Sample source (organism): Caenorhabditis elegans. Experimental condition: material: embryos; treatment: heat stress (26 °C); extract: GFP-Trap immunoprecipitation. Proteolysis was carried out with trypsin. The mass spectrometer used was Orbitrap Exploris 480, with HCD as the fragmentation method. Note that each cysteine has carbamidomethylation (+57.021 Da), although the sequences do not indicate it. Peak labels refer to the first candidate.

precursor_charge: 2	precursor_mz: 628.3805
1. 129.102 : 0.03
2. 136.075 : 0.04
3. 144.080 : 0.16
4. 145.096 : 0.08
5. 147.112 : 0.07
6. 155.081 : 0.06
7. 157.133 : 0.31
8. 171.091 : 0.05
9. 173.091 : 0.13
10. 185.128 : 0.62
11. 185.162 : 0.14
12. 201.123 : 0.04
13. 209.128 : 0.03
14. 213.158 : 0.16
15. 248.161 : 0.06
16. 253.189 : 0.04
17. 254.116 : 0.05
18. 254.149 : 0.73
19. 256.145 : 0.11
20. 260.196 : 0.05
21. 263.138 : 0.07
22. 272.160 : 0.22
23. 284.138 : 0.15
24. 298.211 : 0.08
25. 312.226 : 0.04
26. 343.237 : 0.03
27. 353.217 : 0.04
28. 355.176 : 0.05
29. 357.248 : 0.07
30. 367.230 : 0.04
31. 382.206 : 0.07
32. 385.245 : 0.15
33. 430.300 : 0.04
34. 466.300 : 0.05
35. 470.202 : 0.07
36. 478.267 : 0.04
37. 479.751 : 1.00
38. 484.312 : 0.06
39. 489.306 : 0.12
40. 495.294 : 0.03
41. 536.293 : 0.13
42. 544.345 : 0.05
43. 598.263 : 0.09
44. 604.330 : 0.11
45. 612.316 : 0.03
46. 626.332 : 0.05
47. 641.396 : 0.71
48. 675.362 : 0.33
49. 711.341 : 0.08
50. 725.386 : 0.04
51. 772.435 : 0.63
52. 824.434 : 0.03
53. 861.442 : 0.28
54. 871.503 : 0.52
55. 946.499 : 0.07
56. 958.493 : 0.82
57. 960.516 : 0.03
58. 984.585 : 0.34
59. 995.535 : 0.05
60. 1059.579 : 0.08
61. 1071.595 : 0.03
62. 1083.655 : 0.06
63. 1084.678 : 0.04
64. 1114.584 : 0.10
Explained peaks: 129.10 = y1-H2O, 145.10 = a2, 147.11 = y1, 155.08 = b2-H2O, 173.09 = b2, 254.15 = b3-H2O, 260.20 = y2, 272.16 = b3, 312.23 = internal-VLV, 357.25 = a4, 367.23 = b4-H2O, 382.21 = internal-PNGL, 385.25 = b4, 430.30 = y4, 466.30 = b5-H2O, 484.31 = b5, 495.29 = internal-PNGLL, 544.35 = y5, 641.40 = y6, 772.44 = y7, 871.50 = y8, 984.59 = y9, 1083.66 = y10
Suggested sequence: ATVLVMPNGLLK
Chance of being right: 90%
PTMs: none | Precursor error: +7.5 ppm | Share of listed intensity explained: 42% | Backbone bonds with an ion: 9 of 11 | From protein: Peptidase M24 domain-containing protein (CELE_W08E12.7, Q9N5B3) | Location: 332-343 | Measured neutral mass: 1254.746 Da